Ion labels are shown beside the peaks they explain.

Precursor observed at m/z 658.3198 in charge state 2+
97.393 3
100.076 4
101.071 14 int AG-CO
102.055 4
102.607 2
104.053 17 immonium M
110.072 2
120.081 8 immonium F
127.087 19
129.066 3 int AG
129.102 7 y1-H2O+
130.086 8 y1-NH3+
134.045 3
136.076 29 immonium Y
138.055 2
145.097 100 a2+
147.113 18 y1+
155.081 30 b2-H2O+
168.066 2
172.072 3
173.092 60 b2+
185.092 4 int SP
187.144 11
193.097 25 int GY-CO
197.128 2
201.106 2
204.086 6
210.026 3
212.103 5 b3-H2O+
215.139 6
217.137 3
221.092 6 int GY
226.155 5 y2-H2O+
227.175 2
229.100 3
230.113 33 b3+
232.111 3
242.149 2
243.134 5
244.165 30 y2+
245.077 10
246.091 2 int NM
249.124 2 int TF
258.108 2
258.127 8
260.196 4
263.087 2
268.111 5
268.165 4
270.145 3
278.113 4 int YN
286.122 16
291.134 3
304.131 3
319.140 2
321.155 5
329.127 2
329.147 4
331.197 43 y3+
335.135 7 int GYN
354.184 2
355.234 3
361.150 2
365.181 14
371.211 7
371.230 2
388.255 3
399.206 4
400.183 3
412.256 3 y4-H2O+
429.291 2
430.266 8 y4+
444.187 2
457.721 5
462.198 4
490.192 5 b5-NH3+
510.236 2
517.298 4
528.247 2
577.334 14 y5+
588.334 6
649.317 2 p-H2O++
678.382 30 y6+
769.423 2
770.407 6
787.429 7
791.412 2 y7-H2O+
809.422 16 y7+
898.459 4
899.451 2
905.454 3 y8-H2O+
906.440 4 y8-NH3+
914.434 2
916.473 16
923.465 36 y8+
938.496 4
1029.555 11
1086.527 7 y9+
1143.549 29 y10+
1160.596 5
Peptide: TAGYNMTFVSPK - 0.99
PTMs: none
Molecular formula: C59H90N14O18S
Monoisotopic mass: 1314.6278 Da
Precursor error: -2.1 ppm
Matched intensity: 68%
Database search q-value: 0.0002
Taxon: Porites lobata
Neutral mass: 1314.625 Da

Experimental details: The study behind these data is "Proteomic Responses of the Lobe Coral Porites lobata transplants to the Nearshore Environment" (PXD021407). The sample was taken from Porites lobata. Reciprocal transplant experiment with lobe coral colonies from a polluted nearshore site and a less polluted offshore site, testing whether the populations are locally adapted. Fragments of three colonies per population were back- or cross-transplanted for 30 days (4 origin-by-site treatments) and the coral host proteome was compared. Sample details: material: coral fragment; extract: host S9 post-mitochondrial protein fraction, tryptic digest. Enzymatic digestion was performed using trypsin. These are HCD spectra acquired on Q Exactive.